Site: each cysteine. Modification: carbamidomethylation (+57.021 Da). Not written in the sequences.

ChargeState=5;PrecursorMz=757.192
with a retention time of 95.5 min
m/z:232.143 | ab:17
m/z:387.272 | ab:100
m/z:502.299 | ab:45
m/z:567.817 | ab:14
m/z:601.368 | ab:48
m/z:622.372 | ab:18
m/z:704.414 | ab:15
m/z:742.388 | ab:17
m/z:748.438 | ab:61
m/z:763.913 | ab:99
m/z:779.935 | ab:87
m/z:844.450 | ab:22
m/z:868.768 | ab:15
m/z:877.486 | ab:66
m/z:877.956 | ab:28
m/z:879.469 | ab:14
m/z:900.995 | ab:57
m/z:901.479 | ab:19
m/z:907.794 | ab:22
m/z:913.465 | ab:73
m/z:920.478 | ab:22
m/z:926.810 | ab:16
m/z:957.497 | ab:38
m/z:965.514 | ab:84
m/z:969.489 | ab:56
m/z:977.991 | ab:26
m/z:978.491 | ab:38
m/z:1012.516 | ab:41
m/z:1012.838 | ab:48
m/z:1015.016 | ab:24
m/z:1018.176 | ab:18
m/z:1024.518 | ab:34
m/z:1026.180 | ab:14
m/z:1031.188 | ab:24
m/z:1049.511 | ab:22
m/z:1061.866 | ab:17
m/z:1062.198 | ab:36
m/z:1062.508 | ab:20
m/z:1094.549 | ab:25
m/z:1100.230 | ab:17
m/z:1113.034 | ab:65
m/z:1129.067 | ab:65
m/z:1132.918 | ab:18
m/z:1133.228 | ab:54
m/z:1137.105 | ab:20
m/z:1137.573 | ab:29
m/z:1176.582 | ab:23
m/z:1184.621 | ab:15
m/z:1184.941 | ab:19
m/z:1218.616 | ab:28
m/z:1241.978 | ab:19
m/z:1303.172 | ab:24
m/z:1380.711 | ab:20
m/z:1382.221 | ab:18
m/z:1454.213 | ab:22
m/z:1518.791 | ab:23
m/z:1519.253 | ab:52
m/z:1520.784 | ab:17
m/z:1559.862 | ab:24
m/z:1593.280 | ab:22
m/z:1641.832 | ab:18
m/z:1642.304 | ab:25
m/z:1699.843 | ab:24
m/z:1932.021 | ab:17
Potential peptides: {"KLQDVFEM[Oxidation]RFAKMPDEPEEPVVAVSSPAVPPPTK": 0.90}
Calculated monoisotopic mass: 3780.9107 Da
Intensity explained: 48%
Backbone bonds with an ion: 15 of 33
Protein's organism: Homo sapiens
Neutral mass: 3780.924 Da
Fragment assignments:
m/z:232.143 | ab:17 | assignment:z2
m/z:387.272 | ab:100 | assignment:c3
m/z:502.299 | ab:45 | assignment:c4
m/z:567.817 | ab:14 | assignment:z12^2
m/z:601.368 | ab:48 | assignment:c5
m/z:622.372 | ab:18 | assignment:z6
m/z:704.414 | ab:15 | assignment:unknown
m/z:742.388 | ab:17 | assignment:unknown
m/z:748.438 | ab:61 | assignment:c6
m/z:763.913 | ab:99 | assignment:c12^2
m/z:779.935 | ab:87 | assignment:z16^2
m/z:844.450 | ab:22 | assignment:z17^2
m/z:868.768 | ab:15 | assignment:unknown
m/z:877.486 | ab:66 | assignment:c7
m/z:877.956 | ab:28 | assignment:c14^2
m/z:879.469 | ab:14 | assignment:unknown
m/z:900.995 | ab:57 | assignment:unknown
m/z:901.479 | ab:19 | assignment:unknown
m/z:907.794 | ab:22 | assignment:unknown
m/z:913.465 | ab:73 | assignment:unknown
m/z:920.478 | ab:22 | assignment:z26^3
m/z:926.810 | ab:16 | assignment:unknown
m/z:957.497 | ab:38 | assignment:z19^2
m/z:965.514 | ab:84 | assignment:unknown
m/z:969.489 | ab:56 | assignment:c25^3
m/z:977.991 | ab:26 | assignment:unknown
m/z:978.491 | ab:38 | assignment:unknown
m/z:1012.516 | ab:41 | assignment:z28^3
m/z:1012.838 | ab:48 | assignment:unknown
m/z:1015.016 | ab:24 | assignment:z20^2
m/z:1018.176 | ab:18 | assignment:unknown
m/z:1024.518 | ab:34 | assignment:c8
m/z:1026.180 | ab:14 | assignment:unknown
m/z:1031.188 | ab:24 | assignment:unknown
m/z:1049.511 | ab:22 | assignment:unknown
m/z:1061.866 | ab:17 | assignment:unknown
m/z:1062.198 | ab:36 | assignment:unknown
m/z:1062.508 | ab:20 | assignment:unknown
m/z:1094.549 | ab:25 | assignment:z30^3
m/z:1100.230 | ab:17 | assignment:unknown
m/z:1113.034 | ab:65 | assignment:c18^2
m/z:1129.067 | ab:65 | assignment:z22^2
m/z:1132.918 | ab:18 | assignment:unknown
m/z:1133.228 | ab:54 | assignment:unknown
m/z:1137.105 | ab:20 | assignment:unknown
m/z:1137.573 | ab:29 | assignment:unknown
m/z:1176.582 | ab:23 | assignment:unknown
m/z:1184.621 | ab:15 | assignment:c32^3
m/z:1184.941 | ab:19 | assignment:unknown
m/z:1218.616 | ab:28 | assignment:unknown
m/z:1241.978 | ab:19 | assignment:unknown
m/z:1303.172 | ab:24 | assignment:unknown
m/z:1380.711 | ab:20 | assignment:unknown
m/z:1382.221 | ab:18 | assignment:unknown
m/z:1454.213 | ab:22 | assignment:unknown
m/z:1518.791 | ab:23 | assignment:unknown
m/z:1519.253 | ab:52 | assignment:unknown
m/z:1520.784 | ab:17 | assignment:unknown
m/z:1559.862 | ab:24 | assignment:z16+1
m/z:1593.280 | ab:22 | assignment:unknown
m/z:1641.832 | ab:18 | assignment:unknown
m/z:1642.304 | ab:25 | assignment:unknown
m/z:1699.843 | ab:24 | assignment:unknown
m/z:1932.021 | ab:17 | assignment:unknown

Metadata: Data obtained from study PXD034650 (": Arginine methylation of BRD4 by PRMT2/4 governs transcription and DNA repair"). Taxonomy: Homo sapiens. Sample conditions: strain: HEK293T; material: Myc-BRD4 immunoprecipitate gel band; genotype: overexpression of Myc-BRD4. Proteins were subjected to digestion with trypsin. Instrument used: Orbitrap Fusion Lumos. Fragmentation used: ETD.